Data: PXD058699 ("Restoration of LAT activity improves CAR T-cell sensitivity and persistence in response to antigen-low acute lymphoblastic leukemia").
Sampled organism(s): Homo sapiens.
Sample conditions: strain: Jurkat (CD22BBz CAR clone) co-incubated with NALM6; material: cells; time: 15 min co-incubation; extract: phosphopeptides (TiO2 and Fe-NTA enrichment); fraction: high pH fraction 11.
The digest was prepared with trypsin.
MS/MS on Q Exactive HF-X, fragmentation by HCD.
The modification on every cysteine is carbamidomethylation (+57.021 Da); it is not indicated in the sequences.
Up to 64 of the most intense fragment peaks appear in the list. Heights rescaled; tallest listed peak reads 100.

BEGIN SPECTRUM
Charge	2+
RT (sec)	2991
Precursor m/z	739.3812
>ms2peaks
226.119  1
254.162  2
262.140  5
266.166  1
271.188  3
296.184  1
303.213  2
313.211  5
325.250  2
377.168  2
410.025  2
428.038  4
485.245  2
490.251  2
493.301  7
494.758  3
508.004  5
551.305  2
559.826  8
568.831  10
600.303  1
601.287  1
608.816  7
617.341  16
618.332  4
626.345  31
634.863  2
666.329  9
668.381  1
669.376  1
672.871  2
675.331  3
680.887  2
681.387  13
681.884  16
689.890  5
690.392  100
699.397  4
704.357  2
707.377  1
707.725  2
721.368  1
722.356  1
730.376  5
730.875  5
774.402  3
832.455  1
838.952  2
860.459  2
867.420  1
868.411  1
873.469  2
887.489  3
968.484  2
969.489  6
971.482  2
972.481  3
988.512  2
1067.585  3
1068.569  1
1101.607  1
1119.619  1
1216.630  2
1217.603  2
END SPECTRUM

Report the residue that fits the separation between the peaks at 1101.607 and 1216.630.
Peak-to-peak difference 115.023; matches aspartate (D), residue mass 115.027.

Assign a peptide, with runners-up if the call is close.
  RRPT[Phospho]LGVQLDDK | secure, 99%

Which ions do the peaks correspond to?
690.392 -> precursor-H3PO4++, 617.341 -> b11-H3PO4++, 666.329 -> b11++, 559.826 -> b10-H3PO4++, 608.816 -> b10++, 493.301 -> b4-H3PO4+, 730.875 -> precursor-NH3++, 262.140 -> y2+, 313.211 -> b2+, 730.376 -> precursor-H2O++, 887.489 -> y8+, 1067.585 -> y10-H3PO4+, 774.402 -> y7+, 494.758 -> b8++, 1216.630 -> b10+, 377.168 -> y3+, 860.459 -> b7+, 490.251 -> y4+, 704.357 -> b5+, 971.482 -> b8-NH3+, 988.512 -> b8+, 254.162 -> internal RP, 551.305 -> b9++, 1101.607 -> b9+, 600.303 -> y5-H2O+, 832.455 -> a7+, 296.184 -> b2-NH3+, 601.287 -> y5-NH3+

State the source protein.
THO complex subunit 5 (THOC5, Q13769), residues 325 to 336.

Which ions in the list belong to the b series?
b2, b5, b7, b8, b9, b10 and b11.

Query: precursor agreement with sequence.
A theoretical m/z of 739.3798 puts the error at +1.9 ppm.